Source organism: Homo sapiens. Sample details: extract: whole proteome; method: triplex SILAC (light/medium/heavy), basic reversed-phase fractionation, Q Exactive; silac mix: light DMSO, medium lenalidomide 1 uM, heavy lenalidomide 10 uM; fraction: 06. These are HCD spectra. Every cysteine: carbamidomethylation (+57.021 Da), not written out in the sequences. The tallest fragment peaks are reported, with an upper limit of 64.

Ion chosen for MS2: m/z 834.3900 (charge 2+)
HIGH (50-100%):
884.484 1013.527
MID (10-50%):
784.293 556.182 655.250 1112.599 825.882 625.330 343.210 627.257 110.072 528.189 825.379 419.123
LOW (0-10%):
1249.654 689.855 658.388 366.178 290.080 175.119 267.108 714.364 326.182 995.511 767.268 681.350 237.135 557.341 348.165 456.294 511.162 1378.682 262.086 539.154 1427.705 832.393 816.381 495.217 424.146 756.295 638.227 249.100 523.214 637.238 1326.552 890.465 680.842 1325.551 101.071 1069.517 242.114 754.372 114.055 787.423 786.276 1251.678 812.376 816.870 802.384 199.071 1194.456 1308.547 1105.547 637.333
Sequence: CEEHVEPETTLPAR
Conf.: 0.99
Mods: only the fixed ones | Chemical formula: C69H110N20O26S | Mass error: +2.0 ppm | Intensity explained: 89% | Measured neutral mass: 1666.765 Da
Assignments: [(884.48, "y8+"), (1013.53, "y9+"), (784.29, "b6+"), (556.18, "b4+"), (655.25, "b5+"), (1112.60, "y10+"), (825.88, "precursor-NH3++"), (625.33, "y11++"), (343.21, "y3+"), (627.26, "a5+"), (110.07, "imm H"), (528.19, "a4+"), (825.38, "precursor-H2O++"), (419.12, "b3+"), (1249.65, "y11+"), (689.86, "y12++"), (658.39, "y6+"), (366.18, "EHV internal"), (290.08, "b2+"), (175.12, "y1+"), (267.11, "EH internal"), (326.18, "y3-NH3+"), (995.51, "y9-H2O+"), (237.14, "HV internal"), (557.34, "y5+"), (348.17, "EHV-H2O internal"), (456.29, "y4+"), (262.09, "a2+"), (495.22, "EEHV internal"), (756.30, "a6+"), (249.10, "EH-H2O internal"), (637.24, "b5-H2O+"), (680.84, "y12-H2O++"), (754.37, "y13++")]